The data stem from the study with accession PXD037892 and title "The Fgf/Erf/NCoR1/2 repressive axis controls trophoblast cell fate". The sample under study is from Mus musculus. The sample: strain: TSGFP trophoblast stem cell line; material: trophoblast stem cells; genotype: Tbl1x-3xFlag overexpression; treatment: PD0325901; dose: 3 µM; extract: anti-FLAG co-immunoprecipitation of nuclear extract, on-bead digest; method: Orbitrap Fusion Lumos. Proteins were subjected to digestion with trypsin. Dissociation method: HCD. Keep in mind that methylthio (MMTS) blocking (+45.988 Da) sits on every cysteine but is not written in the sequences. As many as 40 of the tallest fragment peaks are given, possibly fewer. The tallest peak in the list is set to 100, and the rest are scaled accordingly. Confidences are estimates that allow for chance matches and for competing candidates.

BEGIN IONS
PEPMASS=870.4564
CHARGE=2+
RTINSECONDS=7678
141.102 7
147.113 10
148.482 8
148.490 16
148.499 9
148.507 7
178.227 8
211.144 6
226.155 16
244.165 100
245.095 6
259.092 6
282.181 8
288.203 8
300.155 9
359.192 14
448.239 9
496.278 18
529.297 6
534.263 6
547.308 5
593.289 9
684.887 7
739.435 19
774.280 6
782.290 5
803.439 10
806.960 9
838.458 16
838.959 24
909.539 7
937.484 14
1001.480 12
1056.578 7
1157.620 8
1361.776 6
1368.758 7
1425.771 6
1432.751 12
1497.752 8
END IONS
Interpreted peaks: y2 (244.165), parent-CH4SO++ isotope (838.959), y7 (739.435), int PLAVD (496.278), parent-CH4SO++ (838.458), y2-H2O (226.155), b10-CH4SO (937.484), y3 (359.192), b15-CH4SO (1432.751), b10 (1001.480), y1 (147.113), y11 (1157.620), int PLA (282.181), y9 (909.539), a2 (141.102), y10 (1056.578), y5 (529.297), int PM[Oxidation] (245.095), int PL (211.144)
Top candidate: APM[Oxidation]GPLTM[Oxidation]GLPLAVDPK [almost certain, 99%]
Mods: oxidation on M3 and oxidation on M8
Calculated monoisotopic mass: 1738.8998 Da
Matched intensity: 65%
From protein: Nuclear receptor corepressor 2 (Ncor2, Q9WU42)
Position in protein: 1149-1165
Stretches of unproven order: A1-L6, G9-L10, P11-L12, A13-V14